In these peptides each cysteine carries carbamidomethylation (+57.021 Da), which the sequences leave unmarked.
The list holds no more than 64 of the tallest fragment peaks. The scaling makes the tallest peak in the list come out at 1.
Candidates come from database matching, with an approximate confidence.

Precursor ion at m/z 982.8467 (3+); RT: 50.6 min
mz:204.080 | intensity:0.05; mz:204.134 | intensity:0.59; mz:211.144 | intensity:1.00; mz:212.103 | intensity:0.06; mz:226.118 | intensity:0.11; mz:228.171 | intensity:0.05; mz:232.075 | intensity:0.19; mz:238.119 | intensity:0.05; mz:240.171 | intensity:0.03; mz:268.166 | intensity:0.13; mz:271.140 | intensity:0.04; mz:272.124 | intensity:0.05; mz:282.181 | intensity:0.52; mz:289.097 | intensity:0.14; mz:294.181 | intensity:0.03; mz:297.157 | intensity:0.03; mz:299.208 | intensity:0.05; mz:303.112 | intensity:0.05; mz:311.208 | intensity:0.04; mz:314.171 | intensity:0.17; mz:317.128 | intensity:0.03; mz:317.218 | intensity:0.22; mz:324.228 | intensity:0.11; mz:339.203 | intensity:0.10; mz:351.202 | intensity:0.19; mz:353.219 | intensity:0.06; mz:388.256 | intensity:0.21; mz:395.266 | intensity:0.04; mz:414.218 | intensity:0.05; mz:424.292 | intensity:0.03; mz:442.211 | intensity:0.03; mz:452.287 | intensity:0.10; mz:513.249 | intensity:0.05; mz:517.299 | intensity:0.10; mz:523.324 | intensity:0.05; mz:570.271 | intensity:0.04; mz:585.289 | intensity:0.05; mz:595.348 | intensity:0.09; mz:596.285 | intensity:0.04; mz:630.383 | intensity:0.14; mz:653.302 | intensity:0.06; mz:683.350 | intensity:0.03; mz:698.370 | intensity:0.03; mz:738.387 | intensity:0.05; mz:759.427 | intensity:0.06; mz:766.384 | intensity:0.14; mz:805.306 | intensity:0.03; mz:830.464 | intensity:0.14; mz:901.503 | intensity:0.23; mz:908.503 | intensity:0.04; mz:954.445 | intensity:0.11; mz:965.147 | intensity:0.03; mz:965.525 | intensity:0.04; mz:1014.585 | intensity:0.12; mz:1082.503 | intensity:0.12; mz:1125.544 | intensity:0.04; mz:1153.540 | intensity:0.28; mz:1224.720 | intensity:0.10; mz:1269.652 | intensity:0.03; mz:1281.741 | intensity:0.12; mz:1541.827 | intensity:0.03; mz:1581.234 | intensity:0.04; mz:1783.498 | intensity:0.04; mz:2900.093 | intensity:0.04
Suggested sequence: AQASTHGIGMQAPIACAGPLLAAELEALGK [99%]
Formula: C127H212N36O40S2 | Theoretical neutral mass: 2945.5103 Da | Precursor mass error: +2.7 ppm | Backbone bonds with an ion: 18 of 29 | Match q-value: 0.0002 | From protein: Phosphoglycerate kinase (pgk, A0ABD4QZ19) | Residues: 147-176 | Protein's organism: Vibrio anguillarum | Precursor neutral mass: 2945.518 Da
Ions assigned: 204.134 y2; 317.218 y3; 388.256 y4; 517.299 y5; 630.383 y6; 759.427 y7; 830.464 y8; 901.503 y9; 1014.585 y10; 1224.720 y12; 1281.741 y13; 271.140 b3; 596.285 b6; 653.302 b7; 766.384 b8; 954.445 b10; 1082.503 b11; 1153.540 b12; 299.208 y3-H2O; 738.387 a8; 1125.544 a12; 204.080 internal-AC-CO; 211.144 internal-PI; 226.118 internal-AGP; 232.075 internal-AC; 268.166 internal-GPL; 272.124 internal-AAE; 282.181 internal-API; 289.097 internal-CAG; 297.157 internal-QAP; 303.112 internal-ACA; 314.171 internal-AEL; 317.128 internal-GMQ; 324.228 internal-PLL; 339.203 internal-AGPL; 353.219 internal-APIA; 395.266 internal-PLLA; 442.211 internal-PIAC; 513.249 internal-PIACA; 570.271 internal-PIACAG; 595.348 internal-PLLAAE

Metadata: The sample analysed here came from Vibrio anguillarum. Protein cleavage by trypsin. For these measurements the instrument was Q Exactive and fragmentation was done by HCD.